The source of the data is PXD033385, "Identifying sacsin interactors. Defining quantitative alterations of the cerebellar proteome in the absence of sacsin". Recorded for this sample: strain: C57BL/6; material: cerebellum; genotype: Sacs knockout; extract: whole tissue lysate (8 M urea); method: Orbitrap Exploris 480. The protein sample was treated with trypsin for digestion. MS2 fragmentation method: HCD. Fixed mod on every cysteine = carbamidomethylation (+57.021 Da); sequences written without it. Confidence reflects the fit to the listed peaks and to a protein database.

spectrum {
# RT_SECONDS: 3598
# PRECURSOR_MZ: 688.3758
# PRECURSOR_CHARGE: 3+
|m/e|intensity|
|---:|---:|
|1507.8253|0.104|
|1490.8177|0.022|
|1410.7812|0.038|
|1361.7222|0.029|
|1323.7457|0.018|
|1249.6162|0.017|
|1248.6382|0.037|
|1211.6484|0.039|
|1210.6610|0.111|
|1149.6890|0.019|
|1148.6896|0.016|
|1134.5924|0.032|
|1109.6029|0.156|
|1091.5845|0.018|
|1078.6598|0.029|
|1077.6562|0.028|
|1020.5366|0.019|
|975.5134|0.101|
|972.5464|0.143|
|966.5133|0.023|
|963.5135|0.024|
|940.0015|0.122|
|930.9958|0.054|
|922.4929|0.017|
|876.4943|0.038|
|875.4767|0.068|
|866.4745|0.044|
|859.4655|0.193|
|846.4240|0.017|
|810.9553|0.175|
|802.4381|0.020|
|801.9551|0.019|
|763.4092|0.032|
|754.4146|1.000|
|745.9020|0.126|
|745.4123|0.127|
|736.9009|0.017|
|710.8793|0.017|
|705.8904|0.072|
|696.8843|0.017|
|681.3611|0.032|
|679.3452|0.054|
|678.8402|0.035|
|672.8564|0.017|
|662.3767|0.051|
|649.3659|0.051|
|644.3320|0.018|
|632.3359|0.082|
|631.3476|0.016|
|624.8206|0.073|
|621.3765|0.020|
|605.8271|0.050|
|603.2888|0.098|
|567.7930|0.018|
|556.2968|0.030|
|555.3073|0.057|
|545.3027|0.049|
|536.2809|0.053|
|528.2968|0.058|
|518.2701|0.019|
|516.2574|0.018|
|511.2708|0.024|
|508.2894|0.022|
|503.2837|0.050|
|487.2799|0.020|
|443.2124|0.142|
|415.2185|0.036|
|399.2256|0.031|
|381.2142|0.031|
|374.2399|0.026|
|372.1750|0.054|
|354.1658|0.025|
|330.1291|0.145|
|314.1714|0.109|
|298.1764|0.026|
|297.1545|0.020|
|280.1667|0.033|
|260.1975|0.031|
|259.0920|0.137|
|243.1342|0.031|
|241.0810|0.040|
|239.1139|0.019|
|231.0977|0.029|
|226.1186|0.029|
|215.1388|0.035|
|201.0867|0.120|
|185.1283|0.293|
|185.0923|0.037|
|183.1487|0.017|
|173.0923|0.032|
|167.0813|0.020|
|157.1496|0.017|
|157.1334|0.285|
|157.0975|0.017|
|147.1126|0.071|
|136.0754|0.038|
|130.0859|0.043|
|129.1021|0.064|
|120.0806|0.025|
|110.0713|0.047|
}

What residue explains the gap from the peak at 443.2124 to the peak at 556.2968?
That is a gap of 113.0844, so it matches leucine or isoleucine (L/I) (residue mass 113.0841).

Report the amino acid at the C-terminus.
Residue: lysine (K).

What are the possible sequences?
LAEELPSLTHLNLSGNNLK
Confidence: 99%

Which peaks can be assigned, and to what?
ion	m/z
immonium H	110.0713
y1-H2O	129.1021
y1-NH3	130.0859
y1	147.1126
int. PS-CO	157.0975
a2	157.1334
int. PS-H2O	167.0813
int. AE-CO	173.0923
int. PS	185.0923
b2	185.1283
int. AE	201.0867
int. LT	215.1388
int. EE-CO	231.0977
int. TH	239.1139
int. EE-H2O	241.0810
int. EL	243.1342
int. EE	259.0920
y2	260.1975
int. LPS-H2O	280.1667
int. LPS	298.1764
b3	314.1714
int. AEE	330.1291
int. EEL-H2O	354.1658
int. EEL	372.1750
y3	374.2399
int. PSLT	399.2256
a4	415.2185
b4	443.2124
int. PSLTH	536.2809
y5	545.3027
y10 2+	555.3073
b5	556.2968
y11 2+	605.8271
y6	632.3359
int. PSLTHL	649.3659
y12 2+	662.3767
y13-H2O 2+	696.8843
y13 2+	705.8904
y7	745.4123
y14-NH3 2+	745.9020
y14 2+	754.4146
y15-H2O 2+	801.9551
y15-NH3 2+	802.4381
y15 2+	810.9553
y8	859.4655
y16-H2O 2+	866.4745
y16 2+	875.4767
y17-H2O 2+	930.9958
y17 2+	940.0015
y18-H2O 2+	966.5133
y9	972.5464
y18 2+	975.5134
b10	1091.5845
y10	1109.6029
y11	1210.6610
y12	1323.7457
y13	1410.7812
y14	1507.8253

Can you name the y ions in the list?
y1, y2, y3, y5, y6, y7, y8, y9, y10, y11, y12, y13, y14, y15, y16, y17 and y18.

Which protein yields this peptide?
Acidic leucine-rich nuclear phosphoprotein 32 family member B (Anp32b, Q9EST5, Mus musculus), residues 83 to 101.

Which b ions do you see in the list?
b2, b3, b4, b5 and b10.

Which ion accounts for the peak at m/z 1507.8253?
The signal at m/z 1507.8253 corresponds to y14, namely the last 14 residues (PSLTHLNLSGNNLK), charge 1+.